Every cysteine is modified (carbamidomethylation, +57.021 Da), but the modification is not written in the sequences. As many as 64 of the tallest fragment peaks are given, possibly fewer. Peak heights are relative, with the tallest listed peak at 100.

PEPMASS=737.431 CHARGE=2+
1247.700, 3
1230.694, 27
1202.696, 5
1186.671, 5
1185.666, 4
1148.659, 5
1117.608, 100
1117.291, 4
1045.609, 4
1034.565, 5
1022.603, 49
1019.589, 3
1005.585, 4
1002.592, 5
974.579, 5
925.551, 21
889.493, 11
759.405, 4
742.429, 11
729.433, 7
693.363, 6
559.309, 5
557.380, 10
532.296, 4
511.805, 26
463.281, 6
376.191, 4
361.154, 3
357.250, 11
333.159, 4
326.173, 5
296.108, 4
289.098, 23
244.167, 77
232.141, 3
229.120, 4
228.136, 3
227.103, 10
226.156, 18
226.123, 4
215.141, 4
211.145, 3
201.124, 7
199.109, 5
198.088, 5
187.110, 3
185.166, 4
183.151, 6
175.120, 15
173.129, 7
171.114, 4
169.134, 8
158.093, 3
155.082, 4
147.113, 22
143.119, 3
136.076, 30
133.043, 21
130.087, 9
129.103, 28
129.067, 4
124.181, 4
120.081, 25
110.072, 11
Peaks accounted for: [(120.081, "imm(F)"), (129.103, "y1-H2O"), (130.087, "y1-NH3"), (147.113, "y1"), (183.151, "internal PL-CO"), (199.109, "internal EP-CO"), (201.124, "internal LD-CO"), (211.145, "internal PL"), (226.156, "y2-H2O"), (227.103, "internal EP"), (229.120, "internal LD"), (244.167, "y2"), (326.173, "internal DLP"), (357.250, "y3"), (376.191, "internal FLD"), (463.281, "y8-NH3^2"), (532.296, "b4"), (559.309, "b9^2"), (742.429, "b6"), (889.493, "b7"), (925.551, "y8-NH3"), (1002.592, "b8"), (1117.608, "b9"), (1202.696, "a10"), (1230.694, "b10")]
Rank 1: VFREPLFLDLPK (prob. 0.99)
Formula: C72H112N16O17; Share of listed intensity explained: 57%; Cleavages seen: 7 of 11; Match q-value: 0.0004; Protein: Cathepsin L2 (CTSV, O60911); Protein positions: 105-116; Protein's organism: Homo sapiens; Precursor neutral mass: 1472.847 Da; Residues whose order the peaks leave open: V1-E4, P5-L6

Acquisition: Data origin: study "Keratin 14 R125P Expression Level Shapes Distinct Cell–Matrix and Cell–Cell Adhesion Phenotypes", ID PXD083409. Species: Homo sapiens. Sample conditions: material: integrin adhesion complexes from keratinocytes; time: 72 h culture; extract: DTBP-crosslinked integrin adhesion complex isolation, in-gel trypsin digestion. Proteins were cut into peptides with trypsin. Instrument: Q Exactive HF.